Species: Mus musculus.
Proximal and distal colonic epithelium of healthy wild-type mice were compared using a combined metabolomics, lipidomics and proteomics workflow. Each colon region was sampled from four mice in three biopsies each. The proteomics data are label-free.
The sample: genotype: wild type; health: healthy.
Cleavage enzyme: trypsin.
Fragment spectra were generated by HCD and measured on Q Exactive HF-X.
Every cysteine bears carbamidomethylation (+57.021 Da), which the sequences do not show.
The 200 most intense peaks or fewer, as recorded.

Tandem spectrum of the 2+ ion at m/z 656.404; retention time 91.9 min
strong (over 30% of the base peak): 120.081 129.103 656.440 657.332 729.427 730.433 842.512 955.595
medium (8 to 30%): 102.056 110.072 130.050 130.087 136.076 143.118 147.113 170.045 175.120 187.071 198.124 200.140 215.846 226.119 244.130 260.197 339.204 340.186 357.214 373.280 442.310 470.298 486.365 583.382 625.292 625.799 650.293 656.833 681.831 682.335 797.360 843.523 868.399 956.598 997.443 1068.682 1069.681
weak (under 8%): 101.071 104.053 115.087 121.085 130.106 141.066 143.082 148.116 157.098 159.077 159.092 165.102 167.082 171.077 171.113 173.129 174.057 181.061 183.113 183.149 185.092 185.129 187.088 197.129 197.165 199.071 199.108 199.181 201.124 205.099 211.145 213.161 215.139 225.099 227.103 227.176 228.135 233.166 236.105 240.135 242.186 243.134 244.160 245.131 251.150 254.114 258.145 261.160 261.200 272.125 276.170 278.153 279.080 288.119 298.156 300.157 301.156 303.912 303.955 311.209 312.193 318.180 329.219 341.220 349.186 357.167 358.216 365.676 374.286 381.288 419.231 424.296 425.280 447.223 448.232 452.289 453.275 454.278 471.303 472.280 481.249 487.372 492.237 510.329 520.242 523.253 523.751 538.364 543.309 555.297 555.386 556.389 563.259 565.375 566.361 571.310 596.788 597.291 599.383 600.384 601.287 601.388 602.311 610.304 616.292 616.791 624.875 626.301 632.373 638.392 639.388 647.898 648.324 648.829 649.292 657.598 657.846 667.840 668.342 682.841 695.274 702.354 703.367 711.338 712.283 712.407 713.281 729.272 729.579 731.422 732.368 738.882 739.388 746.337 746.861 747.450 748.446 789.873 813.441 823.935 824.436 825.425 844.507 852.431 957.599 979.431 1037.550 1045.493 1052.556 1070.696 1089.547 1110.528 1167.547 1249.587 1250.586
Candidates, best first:
1. DKLLLPLRDTK	99%
Mods: none; Theoretical neutral mass: 1310.7922 Da; Share of listed intensity explained: 36%; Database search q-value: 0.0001; Source protein: AF4/FMR2 family member 1 (Aff1, O88573); Organism: Mus musculus; Neutral mass: 1310.793 Da; Order taken from the database: D1-K2, L7-T10
What each peak is: 729.427 (y6+), 129.103 (y1-H2O+), 842.512 (y7+), 955.595 (y8+), 730.433 (y6+ isotope), 244.130 (b2+), 357.214 (b3+), 147.113 (y1+), 1068.682 (y9+), 226.119 (b2-H2O+), 956.598 (y8+ isotope), 1069.681 (y9+ isotope), 470.298 (b4+), 339.204 (b3-H2O+), 583.382 (b5+), 130.087 (y1-NH3+), 340.186 (b3-NH3+), 453.275 (b4-NH3+), 329.219 (a3+), 555.386 (a5+), 130.106 (y1-H2O+ isotope), 245.131 (b2+ isotope), 358.216 (b3+ isotope), 632.373 (y5+), 452.289 (b4-H2O+), 565.375 (b5-H2O+), 227.103 (b2-NH3+), 957.599 (y8+ 2nd isotope), 556.389 (a5+ isotope), 471.303 (b4+ isotope), 712.407 (y6-NH3+), 148.116 (y1+ isotope), 454.278 (b4-NH3+ isotope), 566.361 (b5-NH3+)
Probably co-isolated: NRPGNALEKEVESIGAHLNAYSTR/4 at m/z 657.34, with 175.120 (y1+), 276.170 (y2+), 610.304 (b6+), 711.338 (y6+), 852.431 (b8+), 1089.547 (y10+)